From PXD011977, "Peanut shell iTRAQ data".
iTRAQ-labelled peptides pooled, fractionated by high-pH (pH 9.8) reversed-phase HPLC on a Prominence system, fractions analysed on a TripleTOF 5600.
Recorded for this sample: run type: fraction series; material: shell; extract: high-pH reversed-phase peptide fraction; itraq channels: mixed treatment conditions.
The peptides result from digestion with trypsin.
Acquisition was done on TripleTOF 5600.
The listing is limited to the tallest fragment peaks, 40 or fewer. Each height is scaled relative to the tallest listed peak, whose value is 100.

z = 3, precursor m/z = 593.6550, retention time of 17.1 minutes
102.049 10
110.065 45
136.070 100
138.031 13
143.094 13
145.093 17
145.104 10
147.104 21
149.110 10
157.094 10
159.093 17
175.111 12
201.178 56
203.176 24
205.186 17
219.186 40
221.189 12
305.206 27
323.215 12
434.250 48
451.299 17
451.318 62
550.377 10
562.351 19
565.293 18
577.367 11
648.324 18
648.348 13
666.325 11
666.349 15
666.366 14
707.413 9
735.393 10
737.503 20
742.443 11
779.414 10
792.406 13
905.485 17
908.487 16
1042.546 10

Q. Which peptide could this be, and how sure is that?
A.
* [+304.2054]-EMTLEEYQK[+304.2054] (99%)

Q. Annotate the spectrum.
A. 434.250 b1 | 451.318 y1 | 562.351 y2-NH3 | 565.293 b2 | 648.324 b3-H2O | 666.349 b3 | 742.443 y3 | 779.414 b4 | 908.487 b5

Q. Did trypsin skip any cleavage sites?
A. None.

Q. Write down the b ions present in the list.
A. b1, b2, b3, b4 and b5.

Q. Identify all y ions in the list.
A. y1 and y3.

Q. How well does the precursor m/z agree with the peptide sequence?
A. The computed m/z is 593.6533; the error is therefore +2.8 ppm.